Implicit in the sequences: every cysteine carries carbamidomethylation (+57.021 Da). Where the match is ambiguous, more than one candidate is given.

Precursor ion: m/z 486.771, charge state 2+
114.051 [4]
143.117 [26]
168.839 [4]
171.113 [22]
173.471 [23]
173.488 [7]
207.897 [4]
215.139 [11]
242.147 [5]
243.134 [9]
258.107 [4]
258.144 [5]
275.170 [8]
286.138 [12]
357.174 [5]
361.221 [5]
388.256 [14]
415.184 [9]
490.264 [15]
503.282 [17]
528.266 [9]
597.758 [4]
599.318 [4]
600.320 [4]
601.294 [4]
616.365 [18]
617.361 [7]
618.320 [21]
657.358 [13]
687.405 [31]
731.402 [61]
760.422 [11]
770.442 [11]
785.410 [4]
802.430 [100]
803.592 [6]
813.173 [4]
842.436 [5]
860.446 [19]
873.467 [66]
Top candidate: AVADEIVQK [fairly high]
PTMs: none; Elemental formula: C42H73N11O15; Theoretical neutral mass: 971.5288 Da; Bond coverage: 4 of 8; Species: Schizosaccharomyces japonicus; Observed mass: 971.527 Da; Order not shown by the fragments: A1-V2, E5-V7, Q8-K9
Annotated peaks: 143.117 a(2) | 171.113 b(2) | 242.147 b(3) | 258.144 y(2)-NH3 | 275.170 y(2) | 286.138 VAD internal | 357.174 b(4) | 415.184 VADE internal | 616.365 y(5) | 731.402 y(6) | 785.410 y(7)-NH3 | 802.430 y(7)
Probably co-isolated: LELQEVSR [z=2] - 243.134 b(2) | 361.221 y(3) | 490.264 y(4) | 618.320 y(5) | 860.446 y(7)

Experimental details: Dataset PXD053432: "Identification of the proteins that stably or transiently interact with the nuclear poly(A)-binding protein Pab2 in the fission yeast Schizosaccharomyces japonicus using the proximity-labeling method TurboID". Species of origin: Schizosaccharomyces japonicus. The digesting enzyme was trypsin. Peptides were fragmented with HCD and the spectra were recorded on Orbitrap Fusion.